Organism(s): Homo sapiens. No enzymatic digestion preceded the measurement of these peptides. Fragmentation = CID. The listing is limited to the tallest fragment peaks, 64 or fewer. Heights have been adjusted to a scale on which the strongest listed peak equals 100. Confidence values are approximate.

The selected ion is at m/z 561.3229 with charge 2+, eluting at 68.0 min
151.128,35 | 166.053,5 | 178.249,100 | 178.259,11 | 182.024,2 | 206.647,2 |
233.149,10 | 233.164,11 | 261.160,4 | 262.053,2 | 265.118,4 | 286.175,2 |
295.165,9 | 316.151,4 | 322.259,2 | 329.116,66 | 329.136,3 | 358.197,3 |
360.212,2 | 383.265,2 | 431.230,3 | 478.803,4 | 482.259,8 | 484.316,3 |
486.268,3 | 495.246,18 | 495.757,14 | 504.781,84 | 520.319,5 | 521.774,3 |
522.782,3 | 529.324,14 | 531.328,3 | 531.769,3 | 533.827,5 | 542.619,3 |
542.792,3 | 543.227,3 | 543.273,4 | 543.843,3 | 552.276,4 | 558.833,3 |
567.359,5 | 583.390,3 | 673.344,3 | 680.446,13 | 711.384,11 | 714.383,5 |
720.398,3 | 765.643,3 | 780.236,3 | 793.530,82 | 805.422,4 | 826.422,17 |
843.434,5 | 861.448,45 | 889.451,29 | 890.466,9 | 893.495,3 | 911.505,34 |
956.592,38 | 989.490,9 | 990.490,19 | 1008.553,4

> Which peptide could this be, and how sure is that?
LPSLRILYM(ox), secure

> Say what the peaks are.
504.78 y(8)²⁺ | 793.53 b(7) | 329.12 y(2) | 956.59 b(8) | 911.51 y(7) | 529.32 p-CH4SO²⁺ | 680.45 b(6) | 711.38 y(5) | 166.05 y(1) | 567.36 b(5) | 1008.55 y(8) | 265.12 y(2)-CH4SO | 478.80 b(8)²⁺ | 893.50 y(7)-H2O